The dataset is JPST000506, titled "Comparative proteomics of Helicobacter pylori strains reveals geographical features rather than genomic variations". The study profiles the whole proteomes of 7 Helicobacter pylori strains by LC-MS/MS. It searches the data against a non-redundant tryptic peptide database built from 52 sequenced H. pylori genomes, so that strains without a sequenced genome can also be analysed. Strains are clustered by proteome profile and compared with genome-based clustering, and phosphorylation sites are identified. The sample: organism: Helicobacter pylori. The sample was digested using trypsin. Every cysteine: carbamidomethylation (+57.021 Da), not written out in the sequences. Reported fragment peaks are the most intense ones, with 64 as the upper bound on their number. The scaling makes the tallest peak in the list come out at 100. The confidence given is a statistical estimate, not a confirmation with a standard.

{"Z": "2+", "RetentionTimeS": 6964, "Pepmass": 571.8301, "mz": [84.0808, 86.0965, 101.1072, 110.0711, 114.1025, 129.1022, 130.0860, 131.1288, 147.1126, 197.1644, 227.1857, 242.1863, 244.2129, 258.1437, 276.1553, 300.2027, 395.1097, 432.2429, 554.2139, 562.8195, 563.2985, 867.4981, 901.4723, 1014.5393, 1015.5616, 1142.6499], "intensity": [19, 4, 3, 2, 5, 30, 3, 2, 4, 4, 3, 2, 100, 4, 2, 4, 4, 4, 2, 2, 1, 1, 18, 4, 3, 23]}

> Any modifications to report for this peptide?
No.

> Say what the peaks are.
- y1+, 147.1126
- y2+, 276.1553
- y4+, 432.2429
- y9+, 901.4723
- b2+, 242.1863
- b9+, 867.4981
- y1-H2O+, 129.1022
- y1-NH3+, 130.0860
- y2-H2O+, 258.1437
- a1+, 101.1072
- precursor-H2O++, 562.8195
- precursor+, 1142.6499
- immonium K-NH3, 84.0808
- immonium L/I, 86.0965

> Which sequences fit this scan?
* KIGANNIGVEK: 0.99

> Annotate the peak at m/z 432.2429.
m/z 432.2429 is labelled y4+, which refers to the last 4 residues (GVEK), charge 1+.